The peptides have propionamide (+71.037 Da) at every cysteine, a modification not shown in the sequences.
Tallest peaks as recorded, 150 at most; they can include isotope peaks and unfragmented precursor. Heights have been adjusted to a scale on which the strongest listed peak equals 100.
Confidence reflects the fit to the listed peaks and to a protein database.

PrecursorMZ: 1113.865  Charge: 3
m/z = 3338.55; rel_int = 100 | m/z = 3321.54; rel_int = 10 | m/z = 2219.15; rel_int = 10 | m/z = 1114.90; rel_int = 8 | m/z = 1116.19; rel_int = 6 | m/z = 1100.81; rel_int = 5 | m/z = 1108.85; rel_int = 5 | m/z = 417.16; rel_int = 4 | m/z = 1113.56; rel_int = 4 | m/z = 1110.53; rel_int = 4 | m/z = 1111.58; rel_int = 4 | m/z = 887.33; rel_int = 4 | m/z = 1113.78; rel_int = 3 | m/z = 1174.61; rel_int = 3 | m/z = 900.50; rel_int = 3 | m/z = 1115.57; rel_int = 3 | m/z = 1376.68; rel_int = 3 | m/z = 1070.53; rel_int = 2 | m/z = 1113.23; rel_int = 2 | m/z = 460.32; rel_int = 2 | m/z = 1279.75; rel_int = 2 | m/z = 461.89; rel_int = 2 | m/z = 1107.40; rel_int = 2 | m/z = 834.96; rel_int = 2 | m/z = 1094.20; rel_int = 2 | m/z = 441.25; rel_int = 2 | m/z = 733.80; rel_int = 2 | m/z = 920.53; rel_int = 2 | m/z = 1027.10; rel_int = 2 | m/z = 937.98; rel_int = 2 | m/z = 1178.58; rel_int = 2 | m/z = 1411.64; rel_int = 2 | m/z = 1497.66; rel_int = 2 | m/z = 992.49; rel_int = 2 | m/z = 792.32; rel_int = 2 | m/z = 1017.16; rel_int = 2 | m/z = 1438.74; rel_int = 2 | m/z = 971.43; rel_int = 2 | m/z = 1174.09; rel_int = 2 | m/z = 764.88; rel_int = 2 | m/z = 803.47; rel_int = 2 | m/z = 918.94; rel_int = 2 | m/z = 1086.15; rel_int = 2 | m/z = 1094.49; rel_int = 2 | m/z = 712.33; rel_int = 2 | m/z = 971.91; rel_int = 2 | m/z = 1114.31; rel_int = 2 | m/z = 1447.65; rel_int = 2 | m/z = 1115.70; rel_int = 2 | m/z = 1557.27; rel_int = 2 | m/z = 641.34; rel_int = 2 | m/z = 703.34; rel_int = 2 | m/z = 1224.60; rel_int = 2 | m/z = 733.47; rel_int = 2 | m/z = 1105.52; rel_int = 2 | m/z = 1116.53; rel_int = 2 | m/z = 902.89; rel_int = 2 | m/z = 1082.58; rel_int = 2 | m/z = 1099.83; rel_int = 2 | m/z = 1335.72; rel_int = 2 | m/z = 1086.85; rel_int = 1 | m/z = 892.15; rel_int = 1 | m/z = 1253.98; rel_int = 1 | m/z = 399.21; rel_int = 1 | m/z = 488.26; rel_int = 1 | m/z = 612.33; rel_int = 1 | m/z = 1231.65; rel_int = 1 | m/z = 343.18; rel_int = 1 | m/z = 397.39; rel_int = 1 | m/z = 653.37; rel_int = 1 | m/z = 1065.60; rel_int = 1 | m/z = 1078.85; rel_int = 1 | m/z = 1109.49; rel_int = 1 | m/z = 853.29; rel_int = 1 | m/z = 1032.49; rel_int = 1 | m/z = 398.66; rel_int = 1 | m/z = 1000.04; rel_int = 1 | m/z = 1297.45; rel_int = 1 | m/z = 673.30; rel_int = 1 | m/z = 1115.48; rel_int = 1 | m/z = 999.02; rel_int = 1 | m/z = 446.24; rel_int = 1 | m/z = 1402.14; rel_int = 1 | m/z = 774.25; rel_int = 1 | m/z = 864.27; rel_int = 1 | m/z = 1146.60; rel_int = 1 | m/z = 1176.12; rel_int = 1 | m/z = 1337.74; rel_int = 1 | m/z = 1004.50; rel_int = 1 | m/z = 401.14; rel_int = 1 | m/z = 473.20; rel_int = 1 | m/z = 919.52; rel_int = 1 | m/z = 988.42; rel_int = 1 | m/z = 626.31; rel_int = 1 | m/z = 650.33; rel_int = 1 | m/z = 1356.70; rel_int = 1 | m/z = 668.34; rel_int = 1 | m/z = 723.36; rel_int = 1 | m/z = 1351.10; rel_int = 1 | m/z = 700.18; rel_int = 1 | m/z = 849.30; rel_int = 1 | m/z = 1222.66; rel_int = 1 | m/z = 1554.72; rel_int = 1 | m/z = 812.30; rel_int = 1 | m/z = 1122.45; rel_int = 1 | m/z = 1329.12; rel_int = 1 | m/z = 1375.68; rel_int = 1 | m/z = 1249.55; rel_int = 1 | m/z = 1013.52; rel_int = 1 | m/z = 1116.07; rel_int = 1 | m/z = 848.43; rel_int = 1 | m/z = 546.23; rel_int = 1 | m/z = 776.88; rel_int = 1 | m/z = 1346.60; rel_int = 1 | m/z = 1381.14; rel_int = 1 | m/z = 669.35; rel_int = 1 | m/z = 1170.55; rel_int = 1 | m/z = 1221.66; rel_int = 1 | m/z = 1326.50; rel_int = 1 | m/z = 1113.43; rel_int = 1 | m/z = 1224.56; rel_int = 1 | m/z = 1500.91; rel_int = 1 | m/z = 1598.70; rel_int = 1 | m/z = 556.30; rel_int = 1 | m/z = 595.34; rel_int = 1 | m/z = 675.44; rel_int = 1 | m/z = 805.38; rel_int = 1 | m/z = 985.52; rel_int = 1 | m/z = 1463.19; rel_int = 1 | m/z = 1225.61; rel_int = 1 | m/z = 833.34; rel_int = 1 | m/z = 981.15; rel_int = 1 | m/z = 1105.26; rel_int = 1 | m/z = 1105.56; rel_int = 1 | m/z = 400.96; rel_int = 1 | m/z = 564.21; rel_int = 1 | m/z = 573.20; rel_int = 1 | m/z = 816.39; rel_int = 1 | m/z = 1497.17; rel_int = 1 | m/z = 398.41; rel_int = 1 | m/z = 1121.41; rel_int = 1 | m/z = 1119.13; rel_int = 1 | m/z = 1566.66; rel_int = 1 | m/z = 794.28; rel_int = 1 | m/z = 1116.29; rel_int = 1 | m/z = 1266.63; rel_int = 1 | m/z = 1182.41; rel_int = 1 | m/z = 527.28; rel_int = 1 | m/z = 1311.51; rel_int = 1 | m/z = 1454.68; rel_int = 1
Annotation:
- 460.32: y4
- 919.52: y9
- 1221.66: y13
- 1335.72: y15
- 668.34: y15(2+)
- 2219.15: y23
- 1174.09: y24(2+)
- 417.16: b4
- 1121.41: b9
- 1566.66: b13
- 902.89: b15(2+)
- 1497.17: b29(2+)
- 1146.60: y12-H2O
- 999.02: y21-H2O(2+)
- 573.20: b5-H2O
- 1222.66: y13+i
Putative peptide: EAESCDCLQGFQLTHSLGGGTGSGMGTLLISK 45%; else EAESCDCLQGFQLTHSLGGGTGSGMGTLLLSK 15%
The sequence fits with Ile and with Leu.

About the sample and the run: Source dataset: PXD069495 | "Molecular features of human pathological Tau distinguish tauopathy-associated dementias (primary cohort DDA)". Source organism: Homo sapiens. Sample conditions: material: cerebral cortex; clinical group: chronic traumatic encephalopathy; extract: sarkosyl-insoluble fraction. The proteins were cleaved with trypsin. Mass spectrometer: timsTOF Pro.